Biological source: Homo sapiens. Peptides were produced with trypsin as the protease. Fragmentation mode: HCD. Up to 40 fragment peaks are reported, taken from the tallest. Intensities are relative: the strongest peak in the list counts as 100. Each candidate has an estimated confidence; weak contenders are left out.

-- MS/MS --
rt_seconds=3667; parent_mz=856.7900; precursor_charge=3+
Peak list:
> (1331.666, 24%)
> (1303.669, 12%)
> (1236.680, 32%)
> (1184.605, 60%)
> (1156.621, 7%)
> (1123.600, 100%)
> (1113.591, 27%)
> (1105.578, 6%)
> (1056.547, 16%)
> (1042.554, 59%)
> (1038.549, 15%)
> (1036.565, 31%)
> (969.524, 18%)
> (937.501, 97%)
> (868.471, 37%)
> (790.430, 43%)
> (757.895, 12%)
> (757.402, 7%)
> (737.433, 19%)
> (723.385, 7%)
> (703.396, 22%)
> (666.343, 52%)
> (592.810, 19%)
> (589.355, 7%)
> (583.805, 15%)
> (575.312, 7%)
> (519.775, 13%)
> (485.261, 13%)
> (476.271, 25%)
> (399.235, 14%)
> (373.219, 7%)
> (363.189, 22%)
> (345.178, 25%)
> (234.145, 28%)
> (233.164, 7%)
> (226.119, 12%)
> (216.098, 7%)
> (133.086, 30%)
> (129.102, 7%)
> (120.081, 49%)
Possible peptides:
1. ELRPQLMTSQFISVFSNLLESK selected as M+1 90%
Chemical formula: C115H187N29O35S
Calculated monoisotopic mass: 2566.3465 Da
Explained intensity: 85%
Species: Homo sapiens
Interpreted peaks: y10 1123.600, y8 937.501, b10 1184.605, b11++ 666.343, imm(F) 120.081, y7 790.430, b7 868.471, y11 1236.680, y9 1036.565, y2 234.145, y4 476.271, y3-H2O 345.178, b11 1331.666, y3 363.189, y6 703.396, b6 737.433, b10++ 592.810, b8 969.524, b9 1056.547, b9-H2O 1038.549, b10-H2O++ 583.805, b3 399.235, b9-H2O++ 519.775, b8++ 485.261, b13-NH3++ 757.895, int(PQ) 226.119, int(SQ) 216.098, y1-H2O 129.102, a10 1156.621, b13-H2O++ 757.402, y5 589.355, y10-H2O 1105.578